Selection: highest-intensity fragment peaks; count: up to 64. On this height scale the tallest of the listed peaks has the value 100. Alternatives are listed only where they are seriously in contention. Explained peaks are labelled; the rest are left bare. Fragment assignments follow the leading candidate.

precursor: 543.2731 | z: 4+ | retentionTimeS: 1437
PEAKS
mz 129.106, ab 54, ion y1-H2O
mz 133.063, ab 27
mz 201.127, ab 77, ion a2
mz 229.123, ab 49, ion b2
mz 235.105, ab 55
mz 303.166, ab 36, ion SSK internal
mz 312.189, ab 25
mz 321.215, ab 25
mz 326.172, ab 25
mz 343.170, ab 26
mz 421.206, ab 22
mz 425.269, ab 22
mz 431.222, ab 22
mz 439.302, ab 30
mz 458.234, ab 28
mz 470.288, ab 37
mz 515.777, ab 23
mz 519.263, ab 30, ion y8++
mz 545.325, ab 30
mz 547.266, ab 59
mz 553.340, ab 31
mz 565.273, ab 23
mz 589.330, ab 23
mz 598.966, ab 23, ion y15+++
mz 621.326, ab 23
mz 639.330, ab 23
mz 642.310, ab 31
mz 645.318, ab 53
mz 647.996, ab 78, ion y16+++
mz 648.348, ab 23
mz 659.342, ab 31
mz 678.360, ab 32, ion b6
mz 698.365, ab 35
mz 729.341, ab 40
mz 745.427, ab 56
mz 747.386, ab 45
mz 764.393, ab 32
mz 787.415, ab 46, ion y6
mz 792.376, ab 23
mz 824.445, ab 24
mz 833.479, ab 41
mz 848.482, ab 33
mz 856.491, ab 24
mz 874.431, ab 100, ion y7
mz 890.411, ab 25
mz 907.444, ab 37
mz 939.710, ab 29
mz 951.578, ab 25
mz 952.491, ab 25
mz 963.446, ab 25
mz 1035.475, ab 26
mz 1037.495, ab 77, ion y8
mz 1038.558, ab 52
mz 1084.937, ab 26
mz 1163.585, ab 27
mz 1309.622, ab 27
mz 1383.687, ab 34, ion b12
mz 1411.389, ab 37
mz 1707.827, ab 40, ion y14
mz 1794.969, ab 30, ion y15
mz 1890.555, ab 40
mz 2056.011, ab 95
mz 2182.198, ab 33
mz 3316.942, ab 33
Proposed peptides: {"LDFSSKLDNIYSSDKFYK": "probable, 90%"}
Elemental formula: C100H148N22O32
Precursor mass error: +0.1 ppm
Bonds covered: 7 of 17
Protein: Apolipoprotein B-100 (APOB, P04114)
Position in protein: 1764-1781
Species: Homo sapiens
Measured neutral mass: 2169.063 Da
Stretches of unproven order: L1-D2, S5-K6, L7-I10, S13-K18

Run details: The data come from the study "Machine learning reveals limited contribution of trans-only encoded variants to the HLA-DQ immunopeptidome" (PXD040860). Material from Homo sapiens was analysed. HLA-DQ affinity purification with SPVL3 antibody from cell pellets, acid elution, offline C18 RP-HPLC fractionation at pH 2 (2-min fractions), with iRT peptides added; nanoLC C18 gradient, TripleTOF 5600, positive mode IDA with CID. Sample conditions: run type: fraction series; strain: IHW09023; material: HLA-homozygous B lymphoblastoid cells; medium: RPMI with 15% fetal bovine serum and sodium pyruvate; extract: HLA-DQ-bound peptides (SPVL3 antibody affinity eluate); fraction: RP-HPLC fraction 22. Note that the peptides were measured with no protease digestion. The measurements were made on TripleTOF 5600.